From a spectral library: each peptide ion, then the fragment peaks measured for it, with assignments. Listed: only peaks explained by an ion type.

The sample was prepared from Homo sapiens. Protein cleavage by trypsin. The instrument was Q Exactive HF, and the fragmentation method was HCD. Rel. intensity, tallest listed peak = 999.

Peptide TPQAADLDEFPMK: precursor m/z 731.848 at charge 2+
120.081|691 "imm F",
129.102|555 "y1-18",
130.086|259 "y1-17",
147.113|452 "y1",
171.113|387 "a2",
199.108|306 "b2",
297.155|170 "int. PQA",
327.166|111 "b3",
375.206|999 "y3",
398.204|190 "b4",
522.275|261 "y4",
623.791|221 "y11-18^2",
651.318|178 "y5",
681.320|334 "y12^2",
766.342|196 "y6",
879.430|178 "y7",
994.458|269 "y8",
1065.492|413 "y9",
1136.529|548 "y10",
1247.561|173 "y11-17"
Probability: 0.99

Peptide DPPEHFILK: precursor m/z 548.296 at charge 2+
120.081|525 "imm F",
129.102|999 "y1-18",
130.086|217 "y1-17",
147.113|306 "y1",
185.092|656 "a2",
213.087|143 "b2",
260.197|171 "y2",
442.256|306 "y7^2",
490.782|737 "y8^2",
511.231|161 "int. PEHF",
608.283|113 "int. PPEHF",
624.313|244 "int. PEHFI",
657.409|120 "y5",
721.368|133 "int. PPEHFI",
737.398|172 "int. PEHFIL",
786.448|134 "y6",
883.504|775 "y7"
Probability: 0.99

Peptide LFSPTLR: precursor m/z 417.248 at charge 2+
120.081|960 "imm F",
157.097|38 "int. SP-28",
158.092|34 "y1-17",
175.119|202 "y1",
185.092|25 "int. SP",
215.139|27 "int. TL",
233.165|591 "a2",
235.107|31 "int. FS",
243.656|65 "y4^2",
261.160|179 "b2",
271.176|25 "y2-17",
278.166|149 "y5-18^2",
287.171|34 "y5^2",
288.203|44 "y2",
389.251|48 "y3",
468.292|28 "y4-18",
469.276|33 "y4-17",
486.303|307 "y4",
555.323|46 "y5-18",
556.309|54 "y5-17",
573.335|999 "y5",
702.392|87 "y6-18",
720.403|300 "y6"
Probability: 0.99